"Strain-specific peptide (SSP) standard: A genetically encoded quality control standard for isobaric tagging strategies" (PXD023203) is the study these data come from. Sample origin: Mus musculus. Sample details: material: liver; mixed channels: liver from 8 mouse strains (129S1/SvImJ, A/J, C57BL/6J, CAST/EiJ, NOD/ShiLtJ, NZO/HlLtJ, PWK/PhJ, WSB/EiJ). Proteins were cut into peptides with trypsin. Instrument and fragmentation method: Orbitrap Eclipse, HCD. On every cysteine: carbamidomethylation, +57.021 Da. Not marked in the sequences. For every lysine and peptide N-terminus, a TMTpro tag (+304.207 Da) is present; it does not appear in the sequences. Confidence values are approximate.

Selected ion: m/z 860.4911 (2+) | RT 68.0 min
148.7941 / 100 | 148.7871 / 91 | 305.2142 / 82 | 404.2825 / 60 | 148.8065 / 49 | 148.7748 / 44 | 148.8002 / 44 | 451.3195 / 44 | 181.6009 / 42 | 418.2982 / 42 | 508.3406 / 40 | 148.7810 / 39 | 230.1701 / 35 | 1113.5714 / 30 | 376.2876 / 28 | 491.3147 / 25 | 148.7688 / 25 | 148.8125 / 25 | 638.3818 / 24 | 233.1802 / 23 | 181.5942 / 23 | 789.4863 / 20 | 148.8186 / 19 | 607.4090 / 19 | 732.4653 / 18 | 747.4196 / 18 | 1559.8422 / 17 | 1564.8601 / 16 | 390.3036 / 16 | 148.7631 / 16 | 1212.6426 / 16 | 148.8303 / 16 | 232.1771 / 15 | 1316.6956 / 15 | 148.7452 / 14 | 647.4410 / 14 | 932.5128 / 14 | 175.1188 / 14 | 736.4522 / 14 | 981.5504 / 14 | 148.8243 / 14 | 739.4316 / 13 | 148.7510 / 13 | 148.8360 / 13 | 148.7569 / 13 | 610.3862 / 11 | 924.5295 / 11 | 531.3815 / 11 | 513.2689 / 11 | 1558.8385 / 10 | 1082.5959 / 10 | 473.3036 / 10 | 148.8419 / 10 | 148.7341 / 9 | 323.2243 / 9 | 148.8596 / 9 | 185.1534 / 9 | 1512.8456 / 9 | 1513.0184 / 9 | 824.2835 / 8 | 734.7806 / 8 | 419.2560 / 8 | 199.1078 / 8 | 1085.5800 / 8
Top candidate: VSFTGSTEVGK - firm, 99%
Precursor mass error: -1.4 ppm; Explained intensity: 33%; Bonds covered: 10 of 10; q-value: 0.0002; Protein: Aldehyde dehydrogenase, cytosolic 1 (Aldh1a7, O35945); Protein positions: 242-252
Fragment annotation: cleaved tag = 305.21, b(1) = 404.28, y(1) = 451.32, y(2) = 508.34, b(8) = 1113.57, a(1) = 376.29, b(2) = 491.31, b(3) = 638.38, y(3) = 607.41, b(9) = 1212.64, y(10) = 1316.70, y(4) = 736.45, y(7) = 981.55, b(4) = 739.43, a(3) = 610.39, y(6) = 924.53, y(8) = 1082.60, b(2)-H2O = 473.30, y(5)++ = 419.26, a(8) = 1085.58